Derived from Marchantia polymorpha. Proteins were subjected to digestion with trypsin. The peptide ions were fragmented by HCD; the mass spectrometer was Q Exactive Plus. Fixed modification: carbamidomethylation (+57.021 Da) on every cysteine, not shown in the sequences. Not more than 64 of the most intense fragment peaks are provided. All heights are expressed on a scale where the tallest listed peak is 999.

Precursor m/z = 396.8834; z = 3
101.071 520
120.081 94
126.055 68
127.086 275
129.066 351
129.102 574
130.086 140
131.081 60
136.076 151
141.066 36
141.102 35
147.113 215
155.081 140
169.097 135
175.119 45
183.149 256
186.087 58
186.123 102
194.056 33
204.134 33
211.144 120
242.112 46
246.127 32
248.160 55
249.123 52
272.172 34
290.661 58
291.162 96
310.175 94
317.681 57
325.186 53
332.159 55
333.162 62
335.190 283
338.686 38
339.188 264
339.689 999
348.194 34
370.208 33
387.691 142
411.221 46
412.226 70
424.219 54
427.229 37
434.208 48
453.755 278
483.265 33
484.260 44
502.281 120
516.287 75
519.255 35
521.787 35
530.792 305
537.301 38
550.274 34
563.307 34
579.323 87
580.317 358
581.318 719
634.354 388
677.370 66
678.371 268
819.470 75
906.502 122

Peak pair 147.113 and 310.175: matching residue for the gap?
Gap 163.062: tyrosine (Y), residue mass 163.063.

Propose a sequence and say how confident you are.
GAGPSGKPLNYK (confidence 99%)

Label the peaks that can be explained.
101.071	a2
129.066	b2
129.102	y1-H2O
130.086	y1-NH3
136.076	imm. Y
147.113	y1
186.087	b3
242.112	GPS internal
310.175	y2
317.681	y5²⁺
325.186	PLN internal
335.190	y9³⁺
370.208	PSGK internal
424.219	y3
453.755	y8²⁺
502.281	y9²⁺
521.787	y10-H2O²⁺
530.792	y10²⁺
537.301	y4
634.354	y5
819.470	y7
906.502	y8